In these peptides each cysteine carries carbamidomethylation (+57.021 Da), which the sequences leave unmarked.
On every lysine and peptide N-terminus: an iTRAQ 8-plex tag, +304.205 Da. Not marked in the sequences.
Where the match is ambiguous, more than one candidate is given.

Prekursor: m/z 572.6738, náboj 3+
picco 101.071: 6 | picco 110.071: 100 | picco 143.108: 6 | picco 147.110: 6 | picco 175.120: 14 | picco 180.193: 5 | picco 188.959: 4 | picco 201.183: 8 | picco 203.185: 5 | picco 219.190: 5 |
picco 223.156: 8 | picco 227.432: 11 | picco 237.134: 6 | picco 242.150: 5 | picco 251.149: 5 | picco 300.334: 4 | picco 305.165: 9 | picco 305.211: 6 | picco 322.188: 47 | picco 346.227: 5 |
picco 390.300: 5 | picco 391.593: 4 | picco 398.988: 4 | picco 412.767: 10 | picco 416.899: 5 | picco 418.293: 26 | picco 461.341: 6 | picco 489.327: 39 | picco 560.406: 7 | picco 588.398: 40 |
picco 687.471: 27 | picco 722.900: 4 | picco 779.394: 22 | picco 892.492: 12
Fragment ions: [(175.120, "y1"), (322.188, "y2"), (779.394, "y6"), (892.492, "y7"), (418.293, "b1"), (489.327, "b2"), (588.398, "b3"), (687.471, "b4"), (412.767, "b5^2"), (305.165, "y2-NH3"), (390.300, "a1"), (461.341, "a2"), (560.406, "a3"), (223.156, "int. HI-CO"), (237.134, "int. VH"), (242.150, "int. LQ"), (251.149, "int. HI"), (101.071, "imm Q"), (110.071, "imm H"), (305.211, "tag ion")]
Best candidate: IAVVHILQTDFR
Certainty: 99%
Next best: none found
Monoisotopic mass: 1715.0037 Da | Precursor error: -2.4 ppm | Share of listed intensity explained: 84% | Bonds covered: 8 of 11 | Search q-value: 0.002 | Protein match: SPRY domain-containing protein 4 (SPRYD4, A0A452FHH4) | Location: 170-181 | Protein's organism: Capra hircus

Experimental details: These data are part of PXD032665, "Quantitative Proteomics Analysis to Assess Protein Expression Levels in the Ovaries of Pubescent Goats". The biological material was derived from Capra hircus. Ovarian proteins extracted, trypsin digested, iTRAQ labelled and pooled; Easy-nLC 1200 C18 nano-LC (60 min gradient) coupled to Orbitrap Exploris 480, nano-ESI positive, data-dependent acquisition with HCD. Sample conditions: strain: Anhui white goat; material: ovary; itraq mix: prepubertal and pubertal ovaries. The proteins had been digested by trypsin.